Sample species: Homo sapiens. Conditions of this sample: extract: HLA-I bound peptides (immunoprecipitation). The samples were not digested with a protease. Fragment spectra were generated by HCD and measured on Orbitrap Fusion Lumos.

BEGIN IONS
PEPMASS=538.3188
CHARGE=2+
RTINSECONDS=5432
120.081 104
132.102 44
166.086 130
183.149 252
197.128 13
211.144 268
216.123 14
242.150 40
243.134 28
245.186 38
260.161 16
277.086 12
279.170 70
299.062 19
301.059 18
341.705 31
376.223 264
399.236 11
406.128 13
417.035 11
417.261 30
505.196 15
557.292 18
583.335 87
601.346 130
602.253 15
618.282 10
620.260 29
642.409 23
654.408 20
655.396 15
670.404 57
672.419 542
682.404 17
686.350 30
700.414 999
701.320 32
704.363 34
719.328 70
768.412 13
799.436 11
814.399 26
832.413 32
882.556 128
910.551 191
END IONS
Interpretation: RLFPSVPLF - 0.99
Calculated monoisotopic mass: 1074.6226 Da
Error: +0.4 ppm
Backbone bonds with an ion: 5 of 8
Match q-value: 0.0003
From protein: Cytochrome P450 4V2 (CYP4V2, Q6ZWL3)
Measured neutral mass: 1074.623 Da
Residues the ladder does not order: R1-F3, P4-S5
Labelled peaks: immonium F = 120.081, y1 = 166.086, int. PL-28 = 183.149, int. VP = 197.128, int. PL = 211.144, y2 = 279.170, b6-18^2+ = 341.705, y3 = 376.223, b7^2+ = 399.236, b3 = 417.261, b5-18 = 583.335, b5 = 601.346, a6 = 672.419, b6-18 = 682.404, b6 = 700.414, a8 = 882.556, b8 = 910.551